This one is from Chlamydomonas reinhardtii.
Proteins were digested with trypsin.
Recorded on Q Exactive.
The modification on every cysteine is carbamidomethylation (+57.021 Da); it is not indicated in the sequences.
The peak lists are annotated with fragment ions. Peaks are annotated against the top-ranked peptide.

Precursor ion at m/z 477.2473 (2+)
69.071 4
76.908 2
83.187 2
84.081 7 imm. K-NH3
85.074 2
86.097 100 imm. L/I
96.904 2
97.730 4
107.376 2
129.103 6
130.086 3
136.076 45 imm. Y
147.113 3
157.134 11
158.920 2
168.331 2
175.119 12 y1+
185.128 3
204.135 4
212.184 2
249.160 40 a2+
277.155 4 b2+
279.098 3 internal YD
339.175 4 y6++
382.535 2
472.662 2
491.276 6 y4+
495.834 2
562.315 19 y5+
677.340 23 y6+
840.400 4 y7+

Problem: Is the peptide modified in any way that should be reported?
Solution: None.

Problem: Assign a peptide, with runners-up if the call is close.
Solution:
1. IYDAGMKR (99%)

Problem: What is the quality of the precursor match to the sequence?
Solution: Against the calculated m/z of 477.2473, the error is 0.0 ppm.

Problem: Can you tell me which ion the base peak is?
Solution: That's imm. L/I at m/z 86.097, in other words the immonium ion of leucine or isoleucine.

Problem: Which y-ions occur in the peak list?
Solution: y1, y4, y5, y6 and y7.

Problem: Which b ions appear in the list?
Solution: b2.